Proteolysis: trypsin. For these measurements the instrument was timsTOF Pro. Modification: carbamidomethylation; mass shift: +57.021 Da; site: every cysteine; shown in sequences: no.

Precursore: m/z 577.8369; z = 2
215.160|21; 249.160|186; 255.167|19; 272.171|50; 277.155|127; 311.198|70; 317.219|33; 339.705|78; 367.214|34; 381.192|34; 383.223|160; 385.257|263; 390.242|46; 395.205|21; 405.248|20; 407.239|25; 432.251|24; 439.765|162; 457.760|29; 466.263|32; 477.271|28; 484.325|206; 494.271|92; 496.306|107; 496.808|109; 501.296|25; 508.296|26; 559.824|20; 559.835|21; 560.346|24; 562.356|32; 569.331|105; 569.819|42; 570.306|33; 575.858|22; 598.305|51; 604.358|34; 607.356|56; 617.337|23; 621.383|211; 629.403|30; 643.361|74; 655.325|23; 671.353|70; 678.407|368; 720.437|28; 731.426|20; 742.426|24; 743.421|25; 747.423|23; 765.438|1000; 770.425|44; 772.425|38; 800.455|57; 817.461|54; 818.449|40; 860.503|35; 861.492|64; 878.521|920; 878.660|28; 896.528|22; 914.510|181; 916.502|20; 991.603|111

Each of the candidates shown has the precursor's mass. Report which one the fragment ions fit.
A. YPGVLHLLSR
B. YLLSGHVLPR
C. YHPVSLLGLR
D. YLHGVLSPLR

Answer: B

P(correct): 0.99
Marked peaks: 272.171: y2 | 385.257: y3 | 484.325: y4 | 621.383: y5 | 311.198: y5^2 | 678.407: y6 | 339.705: y6^2 | 765.438: y7 | 383.223: y7^2 | 878.521: y8 | 439.765: y8^2 | 991.603: y9 | 496.306: y9^2 | 277.155: b2 | 390.242: b3 | 477.271: b4 | 671.353: b6 | 770.425: b7 | 604.358: y5-NH3 | 747.423: y7-H2O | 860.503: y8-H2O | 861.492: y8-NH3 | 249.160: a2 | 643.361: a6 | 742.426: a7 | 381.192: int. SGHV | 395.205: int. LSGH | 407.239: int. GHVL | 496.808: y9^2 M+1